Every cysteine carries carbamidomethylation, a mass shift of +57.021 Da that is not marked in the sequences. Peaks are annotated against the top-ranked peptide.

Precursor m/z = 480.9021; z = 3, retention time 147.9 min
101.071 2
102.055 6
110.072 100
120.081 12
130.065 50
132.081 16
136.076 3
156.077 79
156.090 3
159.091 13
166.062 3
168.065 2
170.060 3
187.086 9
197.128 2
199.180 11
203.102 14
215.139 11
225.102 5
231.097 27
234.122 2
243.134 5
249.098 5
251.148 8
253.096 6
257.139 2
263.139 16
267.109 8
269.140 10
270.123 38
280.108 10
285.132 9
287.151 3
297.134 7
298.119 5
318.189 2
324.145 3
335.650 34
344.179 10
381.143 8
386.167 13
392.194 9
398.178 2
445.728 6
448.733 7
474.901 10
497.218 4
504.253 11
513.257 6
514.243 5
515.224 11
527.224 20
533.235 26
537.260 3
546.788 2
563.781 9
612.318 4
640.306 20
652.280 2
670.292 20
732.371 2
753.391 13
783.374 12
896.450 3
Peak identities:
ion	m/z
y1 +H	156.077
y3 +TE	386.167
y4 +F	533.235
y5 +H	670.292
y5++	335.650
y6 +L	783.374
y6++	392.194
y7++ +I	448.733
y8++ +E	513.257
y9++ +T	563.781
y2-H2O	267.109
y4-H2O	515.224
y5-H2O	652.280
y8-H2O++	504.253
b2-H2O	297.134
b2-NH3	298.119
b3-H2O	398.178
b4-H2O	527.224
b5-H2O	640.306
b6-H2O	753.391
b7-H2O++	445.728
a1	101.071
a2	287.151
parent-H2O+++	474.901
int TE-CO	203.102
int EI-CO	215.139
int TE	231.097
int EI	243.134
int LH	251.148
int HF-CO	257.139
int HF	285.132
int TEI	344.179
E immonium	102.055
H immonium	110.072
F immonium	120.081
W immonium	159.091
Match: QWTEILHFTEH
Reliability: almost certain
Runners-up: nothing close
PTMs: none | Share of listed intensity explained: 71% | Protein: Pre-mRNA-processing factor 19 (PRPF19, Q9UMS4) | Taxon: Homo sapiens

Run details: The sample was prepared from Homo sapiens. Sample conditions: material: formalin-fixed paraffin-embedded tumor tissue; clinical group: diffuse large B-cell lymphoma; mixed: patient tumor and super-SILAC cell line standard; extract: tryptic peptides, strong anion exchange fractionation. Method used for fragmentation: HCD.